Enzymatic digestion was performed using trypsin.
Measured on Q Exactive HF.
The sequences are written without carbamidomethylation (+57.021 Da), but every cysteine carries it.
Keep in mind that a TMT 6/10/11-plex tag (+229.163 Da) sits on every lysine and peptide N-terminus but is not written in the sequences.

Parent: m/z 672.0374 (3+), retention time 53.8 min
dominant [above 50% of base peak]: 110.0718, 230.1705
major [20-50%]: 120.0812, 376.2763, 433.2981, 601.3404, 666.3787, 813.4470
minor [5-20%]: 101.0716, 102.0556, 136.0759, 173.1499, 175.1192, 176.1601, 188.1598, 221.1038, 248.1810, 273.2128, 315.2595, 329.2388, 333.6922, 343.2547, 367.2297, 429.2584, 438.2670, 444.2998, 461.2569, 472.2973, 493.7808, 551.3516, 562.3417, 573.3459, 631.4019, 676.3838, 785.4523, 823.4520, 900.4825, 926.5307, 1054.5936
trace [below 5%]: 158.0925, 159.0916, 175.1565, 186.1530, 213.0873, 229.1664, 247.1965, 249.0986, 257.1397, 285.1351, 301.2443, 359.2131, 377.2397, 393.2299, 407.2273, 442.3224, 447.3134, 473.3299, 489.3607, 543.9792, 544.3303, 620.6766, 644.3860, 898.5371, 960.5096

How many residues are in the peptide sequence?
13 residues in total.

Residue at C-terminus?
Lysine, symbol K.

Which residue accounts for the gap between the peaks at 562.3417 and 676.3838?
Observed difference: 114.0421. Matching residue: asparagine (N). Residue mass: 114.0429.

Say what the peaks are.
376.2763 → y1
433.2981 → y2
562.3417 → y3
676.3838 → y4
823.4520 → y5
960.5096 → y6
367.2297 → b1
438.2670 → b2
551.3516 → b3
666.3787 → b4
333.6922 → b4²⁺
813.4470 → b5
407.2273 → b5²⁺
926.5307 → b6
1054.5936 → b7
544.3303 → y3-H2O
785.4523 → a5
898.5371 → a6
257.1397 → int. HF-CO
285.1351 → int. HF
101.0716 → immonium Q
102.0556 → immonium E
110.0718 → immonium H
120.0812 → immonium F
230.1705 → tag ion

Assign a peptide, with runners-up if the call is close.
#1 HALDFIQHFNEGK: 99%